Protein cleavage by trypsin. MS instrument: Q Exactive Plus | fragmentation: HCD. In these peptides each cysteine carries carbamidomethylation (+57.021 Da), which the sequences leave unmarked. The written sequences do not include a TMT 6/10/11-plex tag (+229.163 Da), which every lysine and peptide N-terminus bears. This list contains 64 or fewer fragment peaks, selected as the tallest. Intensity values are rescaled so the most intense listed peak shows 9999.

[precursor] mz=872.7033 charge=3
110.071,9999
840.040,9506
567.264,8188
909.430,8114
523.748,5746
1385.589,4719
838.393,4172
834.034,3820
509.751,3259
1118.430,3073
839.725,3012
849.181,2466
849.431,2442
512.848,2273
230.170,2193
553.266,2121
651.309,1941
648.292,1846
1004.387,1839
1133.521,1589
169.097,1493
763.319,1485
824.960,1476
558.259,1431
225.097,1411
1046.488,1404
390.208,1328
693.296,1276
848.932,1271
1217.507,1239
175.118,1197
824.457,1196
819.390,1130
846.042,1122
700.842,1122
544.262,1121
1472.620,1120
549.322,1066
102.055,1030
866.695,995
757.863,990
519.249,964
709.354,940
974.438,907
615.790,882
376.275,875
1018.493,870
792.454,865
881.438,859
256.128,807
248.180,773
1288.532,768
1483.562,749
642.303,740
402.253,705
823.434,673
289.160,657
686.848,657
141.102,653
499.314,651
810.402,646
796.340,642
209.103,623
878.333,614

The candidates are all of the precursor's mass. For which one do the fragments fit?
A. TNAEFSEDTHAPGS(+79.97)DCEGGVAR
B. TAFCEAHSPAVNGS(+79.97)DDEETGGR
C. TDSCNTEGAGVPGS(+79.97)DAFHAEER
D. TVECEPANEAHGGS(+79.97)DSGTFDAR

TAFCEAHSPAVNGS(+79.97)DDEETGGR, choice B. The number of matched b and y ions is 2 for A, 20 for B, 3 for C and 2 for D.

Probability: 99%
Interpreted peaks:
m/z 102.055: imm(E)
m/z 110.071: imm(H)
m/z 141.102: int(PA-CO)
m/z 169.097: int(PA)
m/z 175.118: y1
m/z 209.103: int(AH)
m/z 225.097: int(HS)
m/z 230.170: intact tag
m/z 256.128: int(SPA)
m/z 289.160: y3
m/z 390.208: y4
m/z 402.253: b2
m/z 519.249: y5
m/z 523.748: b7^2
m/z 549.322: b3
m/z 558.259: b8-H2O^2
m/z 567.264: b8^2
m/z 615.790: b9^2
m/z 642.303: b10-H2O^2
m/z 648.292: y6
m/z 651.309: b10^2
m/z 693.296: y14-H3PO4^2
m/z 700.842: b11^2
m/z 709.354: b4
m/z 757.863: b12^2
m/z 763.319: y7
m/z 810.402: a5
m/z 838.393: b5
m/z 840.040: prec-H3PO4^3
m/z 866.695: prec-H2O^3
m/z 881.438: a6
m/z 909.430: b6
m/z 1004.387: y10-H3PO4
m/z 1018.493: a7
m/z 1046.488: b7
m/z 1118.430: y11-H3PO4
m/z 1133.521: b8
m/z 1217.507: y12-H3PO4
m/z 1288.532: y13-H3PO4
m/z 1385.589: y14-H3PO4
m/z 1472.620: y15-H3PO4
m/z 1483.562: y14